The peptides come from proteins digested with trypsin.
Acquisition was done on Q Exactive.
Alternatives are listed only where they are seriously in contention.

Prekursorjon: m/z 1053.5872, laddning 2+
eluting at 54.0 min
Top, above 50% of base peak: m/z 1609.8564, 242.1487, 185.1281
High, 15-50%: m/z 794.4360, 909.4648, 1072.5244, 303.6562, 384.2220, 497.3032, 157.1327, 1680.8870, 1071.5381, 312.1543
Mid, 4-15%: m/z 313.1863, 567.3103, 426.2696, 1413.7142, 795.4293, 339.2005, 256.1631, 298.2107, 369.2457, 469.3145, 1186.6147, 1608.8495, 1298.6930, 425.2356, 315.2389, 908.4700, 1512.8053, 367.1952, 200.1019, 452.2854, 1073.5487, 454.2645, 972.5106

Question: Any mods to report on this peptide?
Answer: Yes. Modification entry: deamidation on N12.

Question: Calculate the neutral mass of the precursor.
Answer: 2105.160 Da, calculated as (m/z − 1.00728) × 2.

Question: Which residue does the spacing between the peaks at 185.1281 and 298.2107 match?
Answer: The separation is 113.0826, consistent with leucine or isoleucine (L/I) at residue mass 113.0841.

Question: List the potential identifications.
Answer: AILQAPVDLLYN(deam)GGIGTYVK [confident, 98%]

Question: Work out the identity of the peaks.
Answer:
mz,ion
157.13,a(2)
185.13,b(2)
200.10,internal QA
242.15,internal LQ
298.21,b(3)
312.15,internal PVD
313.19,internal LQA
425.24,internal PVDL
426.27,b(4)
469.31,a(5)
497.30,b(5)
567.31,y(5)
794.44,y(8)
909.46,y(9)
1072.52,y(10)
1298.69,y(12)
1413.71,y(13)
1680.89,y(16)